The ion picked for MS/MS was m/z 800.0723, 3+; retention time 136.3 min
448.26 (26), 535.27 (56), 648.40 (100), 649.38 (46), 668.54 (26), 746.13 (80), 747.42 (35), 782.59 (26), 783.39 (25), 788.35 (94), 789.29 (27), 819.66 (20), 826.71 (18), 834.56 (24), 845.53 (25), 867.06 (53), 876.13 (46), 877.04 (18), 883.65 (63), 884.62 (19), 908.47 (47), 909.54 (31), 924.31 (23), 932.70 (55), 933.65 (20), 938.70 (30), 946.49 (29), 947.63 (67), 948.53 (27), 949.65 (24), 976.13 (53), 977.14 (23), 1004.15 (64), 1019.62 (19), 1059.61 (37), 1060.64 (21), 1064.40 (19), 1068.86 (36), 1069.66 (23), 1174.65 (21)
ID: DFEIQKFPLESDDSVLSSTLK
Confidence: near certain, 99%
Modifications: none
Chemical formula: C107H168N24O38
Calculated mass: 2397.1951 Da
Error: -0.0 ppm
Matched intensity: 64%
Cleavages seen: 13 of 20
Measured neutral mass: 2397.195 Da
Residues the ladder does not order: D1-F2, P8-S11, T19-K21
Ions assigned: 648.40 [y6], 746.13 [y14++], 947.63 [y17++], 1004.15 [y18++], 883.65 [y16++], 535.27 [y5], 932.70 [b16++], 976.13 [b17++], 867.06 [b15-H2O++], 908.47 [b7], 649.38 [y6 isotope], 876.13 [b15++], 1068.86 [y19++], 747.42 [y7], 909.54 [b7 isotope], 448.26 [y4], 834.56 [y8], 819.66 [y15++], 1019.62 [b18++], 1064.40 [y10], 826.71 [b14++]

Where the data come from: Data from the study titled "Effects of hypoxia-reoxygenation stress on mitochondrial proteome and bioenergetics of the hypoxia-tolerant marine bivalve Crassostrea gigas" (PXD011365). This sample is of Magallana gigas origin. Recorded for this sample: material: gill mitochondria; extract: phosphoprotein-enriched mitochondrial proteins. Digestion of the proteins employed trypsin. Spectra were acquired by CID fragmentation. MS2 resolution: low (0.5 m/z tolerance).